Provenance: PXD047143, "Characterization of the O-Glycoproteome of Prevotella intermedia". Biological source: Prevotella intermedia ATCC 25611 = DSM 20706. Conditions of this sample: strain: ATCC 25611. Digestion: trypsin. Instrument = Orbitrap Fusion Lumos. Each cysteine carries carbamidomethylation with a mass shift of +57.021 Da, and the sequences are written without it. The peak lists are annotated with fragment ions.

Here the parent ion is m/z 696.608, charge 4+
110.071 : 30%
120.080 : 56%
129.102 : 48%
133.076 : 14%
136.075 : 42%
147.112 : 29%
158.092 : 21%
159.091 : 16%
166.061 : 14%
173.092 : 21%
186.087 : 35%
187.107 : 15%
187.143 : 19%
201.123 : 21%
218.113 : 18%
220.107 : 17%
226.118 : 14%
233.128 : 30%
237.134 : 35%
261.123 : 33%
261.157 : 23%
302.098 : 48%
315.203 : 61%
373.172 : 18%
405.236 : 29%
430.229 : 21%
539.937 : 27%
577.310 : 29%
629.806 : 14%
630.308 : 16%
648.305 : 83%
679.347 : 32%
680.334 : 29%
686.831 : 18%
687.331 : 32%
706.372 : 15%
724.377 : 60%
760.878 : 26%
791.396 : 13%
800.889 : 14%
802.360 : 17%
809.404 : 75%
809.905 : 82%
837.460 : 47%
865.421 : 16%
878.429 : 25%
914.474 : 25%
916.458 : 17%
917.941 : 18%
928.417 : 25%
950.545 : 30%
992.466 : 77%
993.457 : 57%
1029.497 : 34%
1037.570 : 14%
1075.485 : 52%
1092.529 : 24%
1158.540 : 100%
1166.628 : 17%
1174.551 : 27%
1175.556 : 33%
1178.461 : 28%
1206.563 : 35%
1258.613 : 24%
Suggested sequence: none found